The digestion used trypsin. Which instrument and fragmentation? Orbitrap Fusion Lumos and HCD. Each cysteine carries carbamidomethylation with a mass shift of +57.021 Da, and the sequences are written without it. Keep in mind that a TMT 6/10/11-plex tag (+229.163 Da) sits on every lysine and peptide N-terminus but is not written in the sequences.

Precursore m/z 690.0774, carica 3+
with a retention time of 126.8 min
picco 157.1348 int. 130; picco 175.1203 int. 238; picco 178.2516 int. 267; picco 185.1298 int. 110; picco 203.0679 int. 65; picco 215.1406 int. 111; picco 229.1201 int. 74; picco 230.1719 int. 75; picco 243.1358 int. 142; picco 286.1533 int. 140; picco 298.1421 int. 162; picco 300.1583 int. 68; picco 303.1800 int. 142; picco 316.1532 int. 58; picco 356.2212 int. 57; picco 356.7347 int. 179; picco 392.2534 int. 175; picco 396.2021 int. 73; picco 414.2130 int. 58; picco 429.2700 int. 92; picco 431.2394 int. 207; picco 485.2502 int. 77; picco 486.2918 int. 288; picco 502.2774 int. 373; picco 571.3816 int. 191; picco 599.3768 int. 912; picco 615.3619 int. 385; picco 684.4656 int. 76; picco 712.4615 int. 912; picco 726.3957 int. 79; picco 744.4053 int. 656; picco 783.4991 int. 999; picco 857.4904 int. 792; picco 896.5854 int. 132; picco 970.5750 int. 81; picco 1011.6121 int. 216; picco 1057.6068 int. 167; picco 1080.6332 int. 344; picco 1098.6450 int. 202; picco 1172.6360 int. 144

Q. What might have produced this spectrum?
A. AQGLLALDSILEIAQQR
P(correct): 0.99

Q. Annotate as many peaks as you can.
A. y1 = 175.1203, y2 = 303.1800, y3 = 431.2394, y4 = 502.2774, y5 = 615.3619, y6 = 744.4053, y7 = 857.4904, y8 = 970.5750, y9 = 1057.6068, y10 = 1172.6360, b2 = 429.2700, b3 = 486.2918, b4 = 599.3768, b5 = 712.4615, b6 = 783.4991, b7 = 896.5854, b8 = 1011.6121, b9 = 1098.6450, y2-NH3 = 286.1533, y3-NH3 = 414.2130, y4-NH3 = 485.2502, y6-H2O = 726.3957, b9-H2O = 1080.6332, a4 = 571.3816, a5 = 684.4656, int. LA-CO = 157.1348, int. LA = 185.1298, int. DS = 203.0679, int. LE-CO = 215.1406, int. LD = 229.1201, int. LE = 243.1358, int. LDS-H2O = 298.1421, int. ALD = 300.1583, int. LDS = 316.1532, int. ILE = 356.2212, whole tag = 230.1719

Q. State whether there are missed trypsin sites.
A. None.

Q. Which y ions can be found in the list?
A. y1, y2, y3, y4, y5, y6, y7, y8, y9 and y10.

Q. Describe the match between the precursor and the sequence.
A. Since the calculated m/z is 690.0703, the error works out to +10.3 ppm.

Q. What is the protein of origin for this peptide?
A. DNA polymerase III subunit alpha (Dhaf_2410, B8FTK4), residues 888 to 904.